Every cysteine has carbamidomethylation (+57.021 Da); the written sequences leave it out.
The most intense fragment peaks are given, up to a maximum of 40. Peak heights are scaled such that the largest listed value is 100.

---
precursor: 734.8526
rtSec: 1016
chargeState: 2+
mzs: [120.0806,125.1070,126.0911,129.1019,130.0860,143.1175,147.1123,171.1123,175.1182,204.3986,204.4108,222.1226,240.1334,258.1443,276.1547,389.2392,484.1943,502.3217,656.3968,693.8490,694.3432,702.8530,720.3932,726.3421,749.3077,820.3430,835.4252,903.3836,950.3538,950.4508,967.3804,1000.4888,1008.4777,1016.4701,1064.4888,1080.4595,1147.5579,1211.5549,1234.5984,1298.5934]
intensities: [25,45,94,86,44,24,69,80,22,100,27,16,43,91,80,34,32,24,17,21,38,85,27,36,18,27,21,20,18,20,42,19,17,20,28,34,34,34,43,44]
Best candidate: (ac)-KSFNDDAM(ox)LIEK
Match confidence: strong
PTMs: acetylation on the N-terminus and oxidation on M8 | Molecular formula: C63H101N15O23S | Calculated monoisotopic mass: 1467.6915 Da | Intensity explained: 76% | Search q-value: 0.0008 | Source protein: Methylcrotonoyl-CoA carboxylase subunit alpha, mitochondrial (Mccc1, Q99MR8) | Measured neutral mass: 1467.691 Da | Order taken from the database: none
Identified fragments: {"Imm-F": 120.0806, "y1-H2O": 129.1019, "y1-NH3": 130.0860, "a1": 143.1175, "y1": 147.1123, "b1": 171.1123, "b2-H2O": 240.1334, "b2": 258.1443, "y2": 276.1547, "y3": 389.2392, "b8(2+)": 484.1943, "y4": 502.3217, "y6-CH4SO": 656.3968, "parent-CH4SO(2+)": 702.8530, "y6": 720.3932, "parent-NH3(2+)": 726.3421, "b6": 749.3077, "b7": 820.3430, "y7": 835.4252, "b8-CH4SO": 903.3836, "b8-NH3": 950.3538, "y8": 950.4508, "b8": 967.3804, "y9-CH4SO": 1000.4888, "b9-CH4SO": 1016.4701, "y9": 1064.4888, "b9": 1080.4595, "y10-CH4SO": 1147.5579, "y10": 1211.5549, "y11-CH4SO": 1234.5984, "y11": 1298.5934}

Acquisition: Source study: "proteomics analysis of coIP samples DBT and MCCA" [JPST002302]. The sample is from Mus musculus. Sample conditions: treatment: anti-MCCA antibody pull-down. The digest was prepared with trypsin. Mass spectrometer Q Exactive, fragmentation HCD.